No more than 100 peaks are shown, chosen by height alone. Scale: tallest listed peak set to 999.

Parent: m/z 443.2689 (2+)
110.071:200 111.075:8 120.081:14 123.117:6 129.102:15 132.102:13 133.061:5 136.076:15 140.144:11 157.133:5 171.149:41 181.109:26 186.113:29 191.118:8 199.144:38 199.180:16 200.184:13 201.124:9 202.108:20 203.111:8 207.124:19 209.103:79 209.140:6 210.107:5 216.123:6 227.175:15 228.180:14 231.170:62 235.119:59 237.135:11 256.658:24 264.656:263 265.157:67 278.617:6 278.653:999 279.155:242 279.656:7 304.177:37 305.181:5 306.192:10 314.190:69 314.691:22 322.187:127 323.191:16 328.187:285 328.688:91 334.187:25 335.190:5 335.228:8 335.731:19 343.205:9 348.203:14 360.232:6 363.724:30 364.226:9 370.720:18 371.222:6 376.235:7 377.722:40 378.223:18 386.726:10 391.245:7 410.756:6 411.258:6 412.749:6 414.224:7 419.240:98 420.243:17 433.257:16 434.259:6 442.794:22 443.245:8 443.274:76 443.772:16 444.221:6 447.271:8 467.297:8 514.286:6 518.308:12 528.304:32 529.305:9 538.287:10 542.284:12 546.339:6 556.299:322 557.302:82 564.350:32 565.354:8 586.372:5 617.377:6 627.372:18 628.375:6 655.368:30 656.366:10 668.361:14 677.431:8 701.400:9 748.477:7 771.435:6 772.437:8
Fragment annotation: 132.102 = y1+, 231.170 = y2+, 467.297 = y4+, 564.350 = y5+, 677.431 = y6+, 748.477 = y7+, 209.103 = b2+, 322.187 = b3+, 419.240 = b4+, 556.299 = b5+, 278.653 = b5++, 655.368 = b6+, 328.187 = b6++, 377.722 = b7++, 304.177 = b3-H2O+, 538.287 = b5-H2O+, 181.109 = a2+, 391.245 = a4+, 528.304 = a5+, 627.372 = a6+, 171.149 = int. VV-CO, 199.144 = int. VV, 207.124 = int. PH-CO, 209.140 = int. HV-CO, 235.119 = int. PH, 237.135 = int. HV, 334.187 = int. PHV, 348.203 = int. IPH, 433.257 = int. PHVV, 447.271 = int. IPHV, 110.071 = H immonium, 111.075 = H immonium iso1, 210.107 = b2+ iso1, 279.155 = b5++ iso1, 279.656 = b5++ iso2, 305.181 = b3-H2O+ iso1, 323.191 = b3+ iso1, 328.688 = b6++ iso1, 335.190 = int. PHV iso1, 378.223 = b7++ iso1, 420.243 = b4+ iso1, 434.259 = int. PHVV iso1, 529.305 = a5+ iso1, 557.302 = b5+ iso1, 565.354 = y5+ iso1, 628.375 = a6+ iso1, 656.366 = b6+ iso1
Putative IDs:
  HAIPHVVL - 99%
Calculated mass: 884.5232 Da | Precursor mass error: +0.0 ppm | Backbone bonds with an ion: 7 of 7 | Order not fixed by the main ion series: none

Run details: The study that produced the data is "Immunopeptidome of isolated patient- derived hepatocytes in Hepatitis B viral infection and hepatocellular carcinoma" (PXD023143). Sample origin: Homo sapiens. The study maps HLA class I peptides presented by primary hepatocytes isolated from liver tissue of patients with HBV infection and/or hepatocellular carcinoma, to find HBV-derived and tumour-associated antigen peptides for immunotherapy. Hepatocytes from tumour-free and tumour tissues were isolated without perfusion, HLA-I complexes were immunoprecipitated, and the eluted peptides were identified by LC-MS/MS. Sample conditions: extract: HLA-I bound peptides (immunoprecipitation). Was there a digestion step? No, the peptides were measured without protease treatment. Data were collected with HCD fragmentation on Orbitrap Fusion Lumos.